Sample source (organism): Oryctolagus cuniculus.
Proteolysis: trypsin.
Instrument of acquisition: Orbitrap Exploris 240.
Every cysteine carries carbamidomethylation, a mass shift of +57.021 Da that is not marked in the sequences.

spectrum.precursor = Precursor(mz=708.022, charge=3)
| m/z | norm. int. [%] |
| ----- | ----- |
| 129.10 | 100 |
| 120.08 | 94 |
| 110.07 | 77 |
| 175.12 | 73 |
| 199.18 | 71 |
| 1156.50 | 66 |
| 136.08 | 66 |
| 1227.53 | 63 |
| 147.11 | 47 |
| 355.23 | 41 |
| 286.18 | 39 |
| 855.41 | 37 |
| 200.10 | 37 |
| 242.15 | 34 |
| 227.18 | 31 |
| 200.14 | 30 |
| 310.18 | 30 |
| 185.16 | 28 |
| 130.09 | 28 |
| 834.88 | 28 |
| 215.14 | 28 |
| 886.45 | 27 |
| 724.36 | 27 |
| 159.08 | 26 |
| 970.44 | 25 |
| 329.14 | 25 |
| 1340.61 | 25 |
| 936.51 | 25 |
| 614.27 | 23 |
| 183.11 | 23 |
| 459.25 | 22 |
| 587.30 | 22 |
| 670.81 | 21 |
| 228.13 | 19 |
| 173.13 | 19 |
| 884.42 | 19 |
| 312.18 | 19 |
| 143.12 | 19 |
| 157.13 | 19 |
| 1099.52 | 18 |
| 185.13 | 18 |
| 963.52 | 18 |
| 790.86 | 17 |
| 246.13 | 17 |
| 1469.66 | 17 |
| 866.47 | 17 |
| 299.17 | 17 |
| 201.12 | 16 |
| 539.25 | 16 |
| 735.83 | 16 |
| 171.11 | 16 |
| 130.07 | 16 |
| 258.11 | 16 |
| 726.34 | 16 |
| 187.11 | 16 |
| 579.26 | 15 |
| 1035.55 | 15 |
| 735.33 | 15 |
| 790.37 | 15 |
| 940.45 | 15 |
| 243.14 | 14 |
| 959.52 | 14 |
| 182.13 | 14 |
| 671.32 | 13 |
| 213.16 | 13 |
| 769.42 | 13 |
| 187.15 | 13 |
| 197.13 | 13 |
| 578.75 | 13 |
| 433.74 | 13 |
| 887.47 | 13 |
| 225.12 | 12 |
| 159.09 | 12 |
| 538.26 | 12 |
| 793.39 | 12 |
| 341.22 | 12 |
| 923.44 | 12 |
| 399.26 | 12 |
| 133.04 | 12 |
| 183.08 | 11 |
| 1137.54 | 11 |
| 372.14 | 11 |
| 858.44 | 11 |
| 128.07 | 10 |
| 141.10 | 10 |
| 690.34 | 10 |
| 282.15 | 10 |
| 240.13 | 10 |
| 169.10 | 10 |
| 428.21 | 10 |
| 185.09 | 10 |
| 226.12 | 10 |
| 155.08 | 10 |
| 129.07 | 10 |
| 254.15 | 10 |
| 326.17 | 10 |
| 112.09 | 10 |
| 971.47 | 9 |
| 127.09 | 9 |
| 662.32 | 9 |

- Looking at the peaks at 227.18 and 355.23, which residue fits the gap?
  Subtraction gives 128.05, which matches the residue mass of glutamine (Q) (128.06).

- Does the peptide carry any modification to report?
  None.

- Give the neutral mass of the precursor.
  Neutral mass: 2121.044 Da; formula: (m/z − 1.00728) × 3.

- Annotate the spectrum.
  m/z 175.12: y(1) +R
m/z 312.18: y(2) +H
m/z 459.25: y(3) +F
m/z 587.30: y(4) +Q
m/z 724.36: y(5) +H
m/z 855.41: y(6) +M
m/z 428.21: y(6)++
m/z 970.44: y(7) +D
m/z 1156.50: y(9) +GE
m/z 578.75: y(9)++
m/z 1227.53: y(10) +A
m/z 614.27: y(10)++
m/z 1340.61: y(11) +L
m/z 670.81: y(11)++
m/z 1469.66: y(12) +E
m/z 735.33: y(12)++
m/z 834.88: y(14)++ +AQ
m/z 884.42: y(15)++ +V
m/z 227.18: b(2) +IL
m/z 355.23: b(3) +Q
m/z 199.18: a(2)
m/z 242.15: int LAG
m/z 258.11: int AGE
m/z 299.17: int QVA
m/z 329.14: int AQE
m/z 341.22: int LQV
m/z 110.07: imm(H)
m/z 112.09: imm(R-NH3)
m/z 120.08: imm(F)
m/z 735.83: y(12)++ isotope

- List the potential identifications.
  ILQVAQELAGEDMHQFHR
Match confidence: confident

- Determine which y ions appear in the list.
  y1, y2, y3, y4, y5, y6, y7, y9, y10, y11, y12, y14 and y15.